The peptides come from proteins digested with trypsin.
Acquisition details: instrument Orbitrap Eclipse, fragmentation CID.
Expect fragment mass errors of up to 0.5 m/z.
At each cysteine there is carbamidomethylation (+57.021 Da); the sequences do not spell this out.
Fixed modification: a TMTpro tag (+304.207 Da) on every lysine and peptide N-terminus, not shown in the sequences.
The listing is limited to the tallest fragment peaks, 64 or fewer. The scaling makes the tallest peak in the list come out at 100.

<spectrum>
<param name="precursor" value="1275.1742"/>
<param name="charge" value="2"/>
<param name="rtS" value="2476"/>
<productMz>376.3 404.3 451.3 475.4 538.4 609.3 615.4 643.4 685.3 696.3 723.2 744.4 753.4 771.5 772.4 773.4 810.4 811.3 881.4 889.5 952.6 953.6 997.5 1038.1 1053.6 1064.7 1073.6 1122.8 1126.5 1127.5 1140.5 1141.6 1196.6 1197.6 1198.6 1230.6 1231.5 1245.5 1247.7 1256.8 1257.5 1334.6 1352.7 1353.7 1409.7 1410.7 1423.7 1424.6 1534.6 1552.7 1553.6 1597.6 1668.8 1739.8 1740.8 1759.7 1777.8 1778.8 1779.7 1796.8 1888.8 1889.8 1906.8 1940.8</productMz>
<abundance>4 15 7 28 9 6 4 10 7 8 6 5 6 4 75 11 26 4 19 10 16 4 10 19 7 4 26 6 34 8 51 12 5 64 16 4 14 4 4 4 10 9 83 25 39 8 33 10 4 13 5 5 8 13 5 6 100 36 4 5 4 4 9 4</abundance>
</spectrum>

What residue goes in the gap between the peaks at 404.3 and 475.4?
The two peaks differ by 71.1; this matches alanine (A), residue mass 71.0.

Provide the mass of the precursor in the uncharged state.
2548.334 Da, the result of (m/z minus 1.00728) times 2.

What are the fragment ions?
451.3 y1 +K, 538.4 y2 +S, 609.3 y3 +A, 696.3 y4 +S, 753.4 y5 +G, 810.4 y6 +G, 881.4 y7 +A, 952.6 y8 +A, 1053.6 y9 +T, 1140.5 y10 +S, 1352.7 y12 +PD, 1423.7 y13 +A, 1552.7 y14 +E, 1777.8 y16 +PQ, 889.5 y16(2+), 1906.8 y17 +E, 1038.1 y19(2+) +PA, 1073.6 y20(2+) +A, 404.3 b1 +V, 475.4 b2 +A, 643.4 b4 +PA, 772.4 b5 +E, 997.5 b7 +PQ, 1126.5 b8 +E, 1197.6 b9 +A, 1409.7 b11 +PD, 1597.6 b13 +ST, 1668.8 b14 +A, 1739.8 b15 +A, 1796.8 b16 +G, 1940.8 b18 +GS, 1334.6 y12-18, 1534.6 y14-18, 1759.7 y16-18, 1888.8 y17-18, 376.3 a1, 615.4 a4, 744.4 a5, 773.4 b5+i, 811.3 y6+i, 953.6 y8+i, 1127.5 b8+i, 1141.6 y10+i, 1198.6 b9+i, 1353.7 y12+i, 1410.7 b11+i, 1424.6 y13+i, 1553.6 y14+i, 1740.8 b15+i, 1778.8 y16+i

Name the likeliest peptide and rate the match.
#1 VAPAEPQEAPDSTAAGGSASK: 99%